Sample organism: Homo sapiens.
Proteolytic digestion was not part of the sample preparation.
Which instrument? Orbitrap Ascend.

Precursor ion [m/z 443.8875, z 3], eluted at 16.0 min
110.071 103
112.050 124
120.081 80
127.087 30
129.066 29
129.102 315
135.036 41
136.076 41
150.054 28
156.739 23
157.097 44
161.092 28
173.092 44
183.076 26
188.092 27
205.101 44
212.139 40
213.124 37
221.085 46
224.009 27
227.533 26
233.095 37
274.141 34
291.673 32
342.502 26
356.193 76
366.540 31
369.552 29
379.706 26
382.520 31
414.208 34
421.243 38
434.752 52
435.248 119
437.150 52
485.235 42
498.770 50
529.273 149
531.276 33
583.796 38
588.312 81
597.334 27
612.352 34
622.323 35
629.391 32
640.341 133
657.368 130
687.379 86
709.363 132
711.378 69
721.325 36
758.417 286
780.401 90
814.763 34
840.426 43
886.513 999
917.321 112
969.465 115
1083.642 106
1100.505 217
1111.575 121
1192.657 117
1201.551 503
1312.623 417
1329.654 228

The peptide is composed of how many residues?
Number of residues: 11.

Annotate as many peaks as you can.
m/z 640.341: y5
m/z 711.378: y6
m/z 356.193: y6(2+)
m/z 840.426: y7
m/z 969.465: y8
m/z 485.235: y8(2+)
m/z 1100.505: y9
m/z 1201.551: y10
m/z 531.276: b9(2+)
m/z 212.139: b2-18
m/z 213.124: b2-17
m/z 1329.654: precursor
m/z 136.076: imm(Y)

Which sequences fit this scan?
KTMEEASKRSY (confidence 0.99)

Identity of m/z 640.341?
Ion: y5. m/z: 640.341. Corresponds to the last 5 residues (SKRSY), charge 1+.